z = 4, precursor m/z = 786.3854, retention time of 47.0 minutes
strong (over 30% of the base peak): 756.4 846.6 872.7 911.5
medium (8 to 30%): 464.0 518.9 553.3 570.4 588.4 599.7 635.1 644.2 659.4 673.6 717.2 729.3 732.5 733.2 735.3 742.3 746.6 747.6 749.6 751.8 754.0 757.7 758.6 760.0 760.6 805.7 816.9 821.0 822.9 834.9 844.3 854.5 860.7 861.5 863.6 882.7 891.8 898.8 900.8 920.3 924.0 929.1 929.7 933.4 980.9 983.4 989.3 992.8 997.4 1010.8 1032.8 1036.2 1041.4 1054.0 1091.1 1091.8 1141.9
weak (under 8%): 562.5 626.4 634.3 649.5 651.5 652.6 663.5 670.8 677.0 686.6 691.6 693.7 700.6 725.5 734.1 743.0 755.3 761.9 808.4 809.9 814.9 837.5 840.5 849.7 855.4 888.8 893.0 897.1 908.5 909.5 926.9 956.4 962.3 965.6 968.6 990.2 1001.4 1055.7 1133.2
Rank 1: AAVSHWQQQSYLDSGIH[Carbamidomethyl]SGATTTAPSLSGK (0.80)
Measured neutral mass: 3141.512 Da
Peaks accounted for: y(6) (588.4), b(6)-H2O (634.3), y(7) (659.4), y(15)^2+ (743.0), y(17)^2+ (814.9), y(18)^2+ (872.7), y(19)^2+ (929.1), b(17)^2+ (983.4), y(20)^2+ (1010.8), y(21)^2+ (1054.0), b(20)^2+ (1091.1)

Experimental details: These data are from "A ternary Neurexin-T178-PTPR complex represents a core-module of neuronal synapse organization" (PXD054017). Species in the dataset: Mus musculus and Rattus norvegicus. The proteins underwent trypsin digestion. MS2 resolution: low (0.5 m/z tolerance).